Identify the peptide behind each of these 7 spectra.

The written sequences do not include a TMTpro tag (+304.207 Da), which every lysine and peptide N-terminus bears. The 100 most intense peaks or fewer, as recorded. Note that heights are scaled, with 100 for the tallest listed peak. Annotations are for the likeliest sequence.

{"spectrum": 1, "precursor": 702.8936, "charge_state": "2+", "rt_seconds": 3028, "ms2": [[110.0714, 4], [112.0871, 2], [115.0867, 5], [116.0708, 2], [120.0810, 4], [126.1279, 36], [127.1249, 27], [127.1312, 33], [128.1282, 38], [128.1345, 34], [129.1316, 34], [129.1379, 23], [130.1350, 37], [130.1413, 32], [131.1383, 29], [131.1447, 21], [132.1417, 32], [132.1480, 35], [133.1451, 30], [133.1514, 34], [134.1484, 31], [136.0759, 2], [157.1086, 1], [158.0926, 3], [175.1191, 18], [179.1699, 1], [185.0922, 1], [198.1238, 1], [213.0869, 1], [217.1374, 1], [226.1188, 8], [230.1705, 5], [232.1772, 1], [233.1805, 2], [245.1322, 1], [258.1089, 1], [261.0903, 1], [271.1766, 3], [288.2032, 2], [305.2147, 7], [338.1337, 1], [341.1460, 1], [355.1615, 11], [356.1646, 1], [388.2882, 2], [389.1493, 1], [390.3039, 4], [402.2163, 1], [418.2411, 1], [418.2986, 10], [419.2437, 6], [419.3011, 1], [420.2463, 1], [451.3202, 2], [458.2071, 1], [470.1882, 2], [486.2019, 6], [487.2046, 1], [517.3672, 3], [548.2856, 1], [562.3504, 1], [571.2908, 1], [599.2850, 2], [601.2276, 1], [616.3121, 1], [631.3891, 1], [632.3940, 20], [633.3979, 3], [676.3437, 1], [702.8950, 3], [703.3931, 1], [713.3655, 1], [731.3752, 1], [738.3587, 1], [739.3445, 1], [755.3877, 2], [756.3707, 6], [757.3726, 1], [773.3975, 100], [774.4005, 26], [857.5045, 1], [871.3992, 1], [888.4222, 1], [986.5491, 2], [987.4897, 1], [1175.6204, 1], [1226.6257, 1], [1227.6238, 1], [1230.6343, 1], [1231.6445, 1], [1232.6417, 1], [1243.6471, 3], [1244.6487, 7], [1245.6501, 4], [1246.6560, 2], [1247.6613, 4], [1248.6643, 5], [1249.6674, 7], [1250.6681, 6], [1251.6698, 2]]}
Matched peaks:
175.1191 y1 +R
288.2032 y2 +L
419.2437 y3 +M
548.2856 y4 +E
676.3437 y5 +Q
773.3975 y6 +P
888.4222 y7 +D
987.4897 y8 +V
418.2986 b1 +L
517.3672 b2 +V
632.3940 b3 +D
857.5045 b5 +PQ
986.5491 b6 +E
157.1086 y1-H2O
158.0926 y1-NH3
271.1766 y2-NH3
402.2163 y3-NH3
755.3877 y6-H2O
756.3707 y6-NH3
871.3992 y7-NH3
390.3039 a1
702.8950 precursor++
185.0922 int. DP-CO
198.1238 int. PQ-CO
213.0869 int. DP
217.1374 int. ML-CO
226.1188 int. PQ
245.1322 int. ML
258.1089 int. QE
261.0903 int. EM
341.1460 int. DPQ
355.1615 int. PQE
389.1493 int. QEM
470.1882 int. DPQE
486.2019 int. PQEM
599.2850 int. PQEML
112.0871 imm. R-NH3
305.2147 cleaved tag
126.1279 tag reporter
127.1249 tag reporter
127.1312 tag reporter
128.1282 tag reporter
128.1345 tag reporter
129.1316 tag reporter
129.1379 tag reporter
130.1350 tag reporter
130.1413 tag reporter
131.1383 tag reporter
131.1447 tag reporter
132.1417 tag reporter
132.1480 tag reporter
133.1451 tag reporter
133.1514 tag reporter
134.1484 tag reporter
356.1646 int. PQE isotope
419.3011 b1 isotope
420.2463 y3 isotope
487.2046 int. PQEM isotope
633.3979 b3 isotope
703.3931 precursor++ isotope
757.3726 y6-NH3 isotope
774.4005 y6 isotope
Rank 1: LVDPQEMLR 99%
Taxon: Homo sapiens | Neutral mass: 1403.773 Da

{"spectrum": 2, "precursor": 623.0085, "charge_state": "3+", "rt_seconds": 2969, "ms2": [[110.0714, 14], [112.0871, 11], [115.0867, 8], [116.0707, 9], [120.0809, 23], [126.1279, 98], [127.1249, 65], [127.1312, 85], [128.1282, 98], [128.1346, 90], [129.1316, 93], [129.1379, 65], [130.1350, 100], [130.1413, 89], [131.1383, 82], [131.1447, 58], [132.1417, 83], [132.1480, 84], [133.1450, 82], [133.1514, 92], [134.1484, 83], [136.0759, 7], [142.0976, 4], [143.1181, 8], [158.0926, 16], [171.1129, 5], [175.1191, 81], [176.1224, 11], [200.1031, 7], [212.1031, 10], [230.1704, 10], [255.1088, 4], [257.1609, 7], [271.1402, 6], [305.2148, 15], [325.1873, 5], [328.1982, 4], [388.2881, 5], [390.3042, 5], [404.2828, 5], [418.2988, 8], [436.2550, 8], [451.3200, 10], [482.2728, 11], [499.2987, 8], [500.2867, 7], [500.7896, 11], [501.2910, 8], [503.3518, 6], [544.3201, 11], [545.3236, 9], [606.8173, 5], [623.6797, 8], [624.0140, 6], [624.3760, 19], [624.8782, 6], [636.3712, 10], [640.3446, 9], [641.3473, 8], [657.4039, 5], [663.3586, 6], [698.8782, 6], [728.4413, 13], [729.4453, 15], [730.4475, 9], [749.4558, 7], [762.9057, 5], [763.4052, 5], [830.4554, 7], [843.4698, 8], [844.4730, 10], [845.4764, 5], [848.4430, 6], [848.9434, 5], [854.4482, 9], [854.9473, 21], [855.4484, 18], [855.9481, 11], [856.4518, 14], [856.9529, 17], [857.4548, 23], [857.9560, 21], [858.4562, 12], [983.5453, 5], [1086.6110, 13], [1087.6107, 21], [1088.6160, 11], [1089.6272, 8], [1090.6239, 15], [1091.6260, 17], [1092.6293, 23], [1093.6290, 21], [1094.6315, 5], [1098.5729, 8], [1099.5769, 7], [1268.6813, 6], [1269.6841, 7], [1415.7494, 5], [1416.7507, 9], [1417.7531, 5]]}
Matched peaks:
175.1191 y1 +R
544.3201 y5
657.4039 y6 +I
728.4413 y7 +A
843.4698 y8 +D
500.2867 y9++ +R
436.2550 b1 +M
640.3446 b3 +FG
158.0926 y1-NH3
257.1609 y2-NH3
328.1982 y3-NH3
271.1402 int. AQA
112.0871 imm. R-NH3
120.0809 imm. F
305.2148 cleaved tag
126.1279 tag reporter
127.1249 tag reporter
127.1312 tag reporter
128.1282 tag reporter
128.1346 tag reporter
129.1316 tag reporter
129.1379 tag reporter
130.1350 tag reporter
130.1413 tag reporter
131.1383 tag reporter
131.1447 tag reporter
132.1417 tag reporter
132.1480 tag reporter
133.1450 tag reporter
133.1514 tag reporter
134.1484 tag reporter
176.1224 y1 isotope
Rank 1: MFGIDRDAIAQAVR 99%
Taxon: Homo sapiens | Neutral mass: 1866.004 Da

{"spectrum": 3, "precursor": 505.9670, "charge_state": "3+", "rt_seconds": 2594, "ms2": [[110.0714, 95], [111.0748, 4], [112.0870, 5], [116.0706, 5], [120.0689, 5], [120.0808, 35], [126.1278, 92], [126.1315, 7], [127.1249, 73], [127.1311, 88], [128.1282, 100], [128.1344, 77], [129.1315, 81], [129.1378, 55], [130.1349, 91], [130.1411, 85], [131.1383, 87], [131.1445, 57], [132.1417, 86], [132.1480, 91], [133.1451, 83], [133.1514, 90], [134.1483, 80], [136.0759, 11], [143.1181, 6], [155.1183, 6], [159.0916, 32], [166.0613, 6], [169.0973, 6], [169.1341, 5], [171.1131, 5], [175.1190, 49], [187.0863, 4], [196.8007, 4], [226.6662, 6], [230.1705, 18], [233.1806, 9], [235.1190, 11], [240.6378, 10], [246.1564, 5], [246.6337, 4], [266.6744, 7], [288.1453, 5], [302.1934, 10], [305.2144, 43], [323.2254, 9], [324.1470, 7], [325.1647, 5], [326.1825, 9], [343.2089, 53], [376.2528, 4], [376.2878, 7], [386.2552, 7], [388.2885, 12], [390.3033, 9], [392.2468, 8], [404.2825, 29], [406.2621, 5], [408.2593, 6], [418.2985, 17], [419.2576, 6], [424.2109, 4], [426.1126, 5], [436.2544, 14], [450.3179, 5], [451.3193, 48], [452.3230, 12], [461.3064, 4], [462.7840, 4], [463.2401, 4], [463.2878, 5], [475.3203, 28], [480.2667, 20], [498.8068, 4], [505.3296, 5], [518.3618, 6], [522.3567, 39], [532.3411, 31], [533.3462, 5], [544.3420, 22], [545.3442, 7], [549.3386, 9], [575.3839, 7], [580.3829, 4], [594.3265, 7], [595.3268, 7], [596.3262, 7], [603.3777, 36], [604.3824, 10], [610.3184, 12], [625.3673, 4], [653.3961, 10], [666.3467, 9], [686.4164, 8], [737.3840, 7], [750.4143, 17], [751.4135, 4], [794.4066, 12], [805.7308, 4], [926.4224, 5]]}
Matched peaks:
451.3193 y1 +K
522.3567 y2 +A
653.3961 y3 +M
418.2985 b1 +I
532.3411 b2 +N
603.3777 b3 +A
750.4143 b4 +M(ox)
686.4164 b4-CH4SO
390.3033 a1
575.3839 a3
305.2144 cleaved tag
126.1278 tag reporter
126.1315 tag reporter
127.1249 tag reporter
127.1311 tag reporter
128.1282 tag reporter
128.1344 tag reporter
129.1315 tag reporter
129.1378 tag reporter
130.1349 tag reporter
130.1411 tag reporter
131.1383 tag reporter
131.1445 tag reporter
132.1417 tag reporter
132.1480 tag reporter
133.1451 tag reporter
133.1514 tag reporter
134.1483 tag reporter
452.3230 y1 isotope
533.3462 b2 isotope
604.3824 b3 isotope
751.4135 b4 isotope
Rank 1: INAM(ox)LMAK 99%
Taxon: Homo sapiens | Neutral mass: 1514.879 Da

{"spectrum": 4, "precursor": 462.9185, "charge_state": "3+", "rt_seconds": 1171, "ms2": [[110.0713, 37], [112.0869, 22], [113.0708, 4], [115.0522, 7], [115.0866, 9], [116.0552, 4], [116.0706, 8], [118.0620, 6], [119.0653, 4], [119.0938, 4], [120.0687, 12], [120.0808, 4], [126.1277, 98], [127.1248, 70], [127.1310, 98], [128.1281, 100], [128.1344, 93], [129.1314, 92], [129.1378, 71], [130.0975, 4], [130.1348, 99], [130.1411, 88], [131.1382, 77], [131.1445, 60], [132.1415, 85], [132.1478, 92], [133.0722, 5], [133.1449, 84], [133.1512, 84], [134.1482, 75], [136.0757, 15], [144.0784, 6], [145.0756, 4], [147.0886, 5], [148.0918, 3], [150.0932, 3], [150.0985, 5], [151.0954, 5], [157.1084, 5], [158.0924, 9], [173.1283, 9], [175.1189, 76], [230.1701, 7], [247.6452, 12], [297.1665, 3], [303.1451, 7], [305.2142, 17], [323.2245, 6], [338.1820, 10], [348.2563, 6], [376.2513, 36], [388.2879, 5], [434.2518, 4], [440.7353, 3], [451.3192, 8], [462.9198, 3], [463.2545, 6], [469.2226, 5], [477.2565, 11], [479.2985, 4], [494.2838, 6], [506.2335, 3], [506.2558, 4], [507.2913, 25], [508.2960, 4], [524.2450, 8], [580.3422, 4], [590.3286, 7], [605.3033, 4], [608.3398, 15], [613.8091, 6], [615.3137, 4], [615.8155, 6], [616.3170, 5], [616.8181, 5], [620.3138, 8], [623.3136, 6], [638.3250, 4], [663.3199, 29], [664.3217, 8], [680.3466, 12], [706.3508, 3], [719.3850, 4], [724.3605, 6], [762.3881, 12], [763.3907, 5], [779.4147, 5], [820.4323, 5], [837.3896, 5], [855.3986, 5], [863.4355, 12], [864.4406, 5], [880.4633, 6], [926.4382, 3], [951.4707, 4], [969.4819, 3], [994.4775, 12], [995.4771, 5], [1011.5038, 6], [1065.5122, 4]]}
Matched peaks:
175.1189 y1 +R
494.2838 y3 +YR
247.6452 y3++
680.3466 y5 +GE
779.4147 y6 +V
880.4633 y7 +T
440.7353 y7++
1011.5038 y8 +M
506.2558 y8++
376.2513 b1 +A
507.2913 b2 +M
608.3398 b3 +T
157.1084 y1-H2O
158.0924 y1-NH3
477.2565 y3-NH3
663.3199 y5-NH3
762.3881 y6-NH3
863.4355 y7-NH3
994.4775 y8-NH3
590.3286 b3-H2O
348.2563 a1
479.2985 a2
580.3422 a3
462.9198 precursor+++
506.2335 int. GEYR
112.0869 imm. R-NH3
136.0757 imm. Y
305.2142 cleaved tag
126.1277 tag reporter
127.1248 tag reporter
127.1310 tag reporter
128.1281 tag reporter
128.1344 tag reporter
129.1314 tag reporter
129.1378 tag reporter
130.1348 tag reporter
130.1411 tag reporter
131.1382 tag reporter
131.1445 tag reporter
132.1415 tag reporter
132.1478 tag reporter
133.1449 tag reporter
133.1512 tag reporter
134.1482 tag reporter
508.2960 b2 isotope
664.3217 y5-NH3 isotope
763.3907 y6-NH3 isotope
864.4406 y7-NH3 isotope
995.4771 y8-NH3 isotope
Rank 1: AMTVGEYRR 99%
Taxon: Homo sapiens | Neutral mass: 1385.734 Da

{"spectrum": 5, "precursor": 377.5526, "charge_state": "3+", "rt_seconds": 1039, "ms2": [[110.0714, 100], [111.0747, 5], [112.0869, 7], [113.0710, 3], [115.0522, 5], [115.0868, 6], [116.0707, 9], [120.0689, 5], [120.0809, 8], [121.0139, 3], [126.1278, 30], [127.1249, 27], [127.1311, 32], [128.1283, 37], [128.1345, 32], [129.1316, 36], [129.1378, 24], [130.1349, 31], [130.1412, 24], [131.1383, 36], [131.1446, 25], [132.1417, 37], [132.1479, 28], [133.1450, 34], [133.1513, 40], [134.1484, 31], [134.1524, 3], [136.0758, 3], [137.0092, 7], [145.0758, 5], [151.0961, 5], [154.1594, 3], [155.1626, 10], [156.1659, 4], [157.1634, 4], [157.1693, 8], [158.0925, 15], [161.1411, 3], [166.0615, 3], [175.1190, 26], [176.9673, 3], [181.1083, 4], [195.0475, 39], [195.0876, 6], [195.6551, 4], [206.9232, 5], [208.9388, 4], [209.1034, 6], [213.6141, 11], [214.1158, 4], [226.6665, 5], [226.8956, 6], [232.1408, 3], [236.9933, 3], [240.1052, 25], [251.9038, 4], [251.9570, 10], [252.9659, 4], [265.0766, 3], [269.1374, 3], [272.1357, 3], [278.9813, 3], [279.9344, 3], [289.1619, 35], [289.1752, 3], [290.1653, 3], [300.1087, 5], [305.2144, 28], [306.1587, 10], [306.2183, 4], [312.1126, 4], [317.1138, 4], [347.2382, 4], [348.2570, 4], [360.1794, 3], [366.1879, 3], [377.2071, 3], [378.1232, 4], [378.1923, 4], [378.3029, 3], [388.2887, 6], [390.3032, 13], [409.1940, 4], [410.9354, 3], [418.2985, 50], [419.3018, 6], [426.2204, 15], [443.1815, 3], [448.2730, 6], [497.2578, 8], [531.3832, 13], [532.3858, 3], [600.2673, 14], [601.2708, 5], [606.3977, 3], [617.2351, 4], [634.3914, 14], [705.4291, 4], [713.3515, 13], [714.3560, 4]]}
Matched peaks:
175.1190 y1 +R
232.1408 y2 +G
289.1619 y3 +G
426.2204 y4 +H
213.6141 y4++
497.2578 y5 +A
600.2673 y6 +C
713.3515 y7 +L
418.2985 b1 +I
531.3832 b2 +L
634.3914 b3 +C
705.4291 b4 +A
158.0925 y1-NH3
272.1357 y3-NH3
409.1940 y4-NH3
390.3032 a1
606.3977 a3
181.1083 int. AH-CO
195.0876 int. HG
209.1034 int. AH
312.1126 int. CAH
110.0714 imm. H
112.0869 imm. R-NH3
305.2144 cleaved tag
126.1278 tag reporter
127.1249 tag reporter
127.1311 tag reporter
128.1283 tag reporter
128.1345 tag reporter
129.1316 tag reporter
129.1378 tag reporter
130.1349 tag reporter
130.1412 tag reporter
131.1383 tag reporter
131.1446 tag reporter
132.1417 tag reporter
132.1479 tag reporter
133.1450 tag reporter
133.1513 tag reporter
134.1484 tag reporter
134.1524 tag reporter
111.0747 imm. H isotope
214.1158 y4++ isotope
290.1653 y3 isotope
306.2183 cleaved tag isotope
419.3018 b1 isotope
532.3858 b2 isotope
601.2708 y6 isotope
714.3560 y7 isotope
Rank 1: ILCAHGGR 99%
Taxon: Homo sapiens | Neutral mass: 1129.636 Da

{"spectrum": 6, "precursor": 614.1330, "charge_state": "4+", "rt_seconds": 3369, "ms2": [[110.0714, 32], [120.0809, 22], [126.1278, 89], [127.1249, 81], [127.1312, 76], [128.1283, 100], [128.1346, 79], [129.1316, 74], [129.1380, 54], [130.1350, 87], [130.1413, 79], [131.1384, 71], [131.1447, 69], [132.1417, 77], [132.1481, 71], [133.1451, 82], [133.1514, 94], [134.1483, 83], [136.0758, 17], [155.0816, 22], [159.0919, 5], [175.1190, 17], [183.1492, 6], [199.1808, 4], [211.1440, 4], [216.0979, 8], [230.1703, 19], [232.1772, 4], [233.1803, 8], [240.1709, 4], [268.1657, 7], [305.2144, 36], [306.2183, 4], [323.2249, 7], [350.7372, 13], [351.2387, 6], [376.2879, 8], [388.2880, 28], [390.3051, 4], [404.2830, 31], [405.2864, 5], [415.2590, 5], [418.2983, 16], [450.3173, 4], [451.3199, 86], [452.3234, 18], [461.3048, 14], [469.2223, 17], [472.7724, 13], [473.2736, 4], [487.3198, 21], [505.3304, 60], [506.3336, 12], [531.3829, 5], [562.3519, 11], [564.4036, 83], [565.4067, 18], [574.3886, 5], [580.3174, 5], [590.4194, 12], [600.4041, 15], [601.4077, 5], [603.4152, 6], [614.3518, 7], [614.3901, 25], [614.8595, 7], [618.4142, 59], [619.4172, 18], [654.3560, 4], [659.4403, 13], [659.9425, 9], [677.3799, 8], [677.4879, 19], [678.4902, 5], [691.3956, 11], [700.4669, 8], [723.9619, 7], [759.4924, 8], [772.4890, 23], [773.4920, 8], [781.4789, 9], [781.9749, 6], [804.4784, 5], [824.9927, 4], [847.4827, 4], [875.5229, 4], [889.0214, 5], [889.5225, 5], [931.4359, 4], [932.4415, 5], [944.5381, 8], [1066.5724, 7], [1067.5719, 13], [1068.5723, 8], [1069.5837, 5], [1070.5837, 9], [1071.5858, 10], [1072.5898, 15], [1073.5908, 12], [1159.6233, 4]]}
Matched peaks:
451.3199 y1 +K
564.4036 y2 +L
677.4879 y3 +I
404.2830 b1 +V
505.3304 b2 +T
618.4142 b3 +L
772.4890 b5 +PG
659.4403 b7++ +LK
723.9619 b8++ +E
781.4789 b9++ +D
824.9927 b10++ +S
889.0214 b11++ +Q
487.3198 b2-H2O
600.4041 b3-H2O
376.2879 a1
590.4194 a3
155.0816 int. PG
183.1492 int. LP-CO
211.1440 int. LP
216.0979 int. SQ
268.1657 int. LPG
562.3519 int. KE
603.4152 int. GLK
677.3799 int. KED
700.4669 int. PGLK
944.5381 int. PGLKED
305.2144 cleaved tag
126.1278 tag reporter
127.1249 tag reporter
127.1312 tag reporter
128.1283 tag reporter
128.1346 tag reporter
129.1316 tag reporter
129.1380 tag reporter
130.1350 tag reporter
130.1413 tag reporter
131.1384 tag reporter
131.1447 tag reporter
132.1417 tag reporter
132.1481 tag reporter
133.1451 tag reporter
133.1514 tag reporter
134.1483 tag reporter
306.2183 cleaved tag isotope
405.2864 b1 isotope
452.3234 y1 isotope
506.3336 b2 isotope
565.4067 y2 isotope
601.4077 b3-H2O isotope
619.4172 b3 isotope
659.9425 b7++ isotope
678.4902 y3 isotope
773.4920 b5 isotope
781.9749 b9++ isotope
889.5225 b11++ isotope
Rank 1: VTLPGLKEDSQILK 99%
Taxon: Homo sapiens | Neutral mass: 2452.503 Da

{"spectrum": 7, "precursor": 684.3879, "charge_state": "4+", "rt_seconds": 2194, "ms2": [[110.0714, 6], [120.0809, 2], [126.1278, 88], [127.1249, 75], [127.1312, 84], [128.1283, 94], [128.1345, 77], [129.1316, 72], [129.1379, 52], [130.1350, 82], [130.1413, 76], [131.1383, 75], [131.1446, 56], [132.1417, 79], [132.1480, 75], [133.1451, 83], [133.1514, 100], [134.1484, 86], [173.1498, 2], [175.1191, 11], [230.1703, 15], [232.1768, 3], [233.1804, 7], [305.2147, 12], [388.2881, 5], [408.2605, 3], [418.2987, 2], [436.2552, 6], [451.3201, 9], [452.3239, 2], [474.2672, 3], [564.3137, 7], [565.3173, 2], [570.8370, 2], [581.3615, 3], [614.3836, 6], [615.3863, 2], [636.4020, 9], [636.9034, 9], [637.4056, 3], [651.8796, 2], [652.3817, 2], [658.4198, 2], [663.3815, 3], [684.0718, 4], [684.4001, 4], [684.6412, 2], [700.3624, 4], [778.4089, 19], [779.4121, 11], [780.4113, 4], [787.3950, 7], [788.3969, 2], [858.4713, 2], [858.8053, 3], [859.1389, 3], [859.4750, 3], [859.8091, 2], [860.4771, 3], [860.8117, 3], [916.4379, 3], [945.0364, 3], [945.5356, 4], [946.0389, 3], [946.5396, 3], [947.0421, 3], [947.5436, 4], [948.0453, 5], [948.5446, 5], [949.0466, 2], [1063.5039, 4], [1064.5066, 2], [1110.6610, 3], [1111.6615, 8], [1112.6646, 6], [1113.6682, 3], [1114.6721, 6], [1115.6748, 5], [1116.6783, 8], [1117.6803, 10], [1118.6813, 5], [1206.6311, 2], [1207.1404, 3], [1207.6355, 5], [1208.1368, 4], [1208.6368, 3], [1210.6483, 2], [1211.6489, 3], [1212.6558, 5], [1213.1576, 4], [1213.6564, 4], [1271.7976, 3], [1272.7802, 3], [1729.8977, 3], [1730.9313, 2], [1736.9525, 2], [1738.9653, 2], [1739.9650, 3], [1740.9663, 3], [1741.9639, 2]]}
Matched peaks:
175.1191 y1 +R
474.2672 y4 +VAE
700.3624 y6 +PE
787.3950 y7 +S
916.4379 y8 +E
1063.5039 y9 +F
570.8370 b6++
120.0809 imm. F
305.2147 cleaved tag
126.1278 tag reporter
127.1249 tag reporter
127.1312 tag reporter
128.1283 tag reporter
128.1345 tag reporter
129.1316 tag reporter
129.1379 tag reporter
130.1350 tag reporter
130.1413 tag reporter
131.1383 tag reporter
131.1446 tag reporter
132.1417 tag reporter
132.1480 tag reporter
133.1451 tag reporter
133.1514 tag reporter
134.1484 tag reporter
788.3969 y7 isotope
1064.5066 y9 isotope
Rank 1: SKGCGVVKFESPEVAER 90%
Taxon: Homo sapiens | Neutral mass: 2733.522 Da

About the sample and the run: Derived from Homo sapiens. Conditions of this sample: strain: LNCaP; material: nuclear lysate. Protein digestion was performed with trypsin. The spectra come from Orbitrap Exploris 480, and fragmentation was by HCD.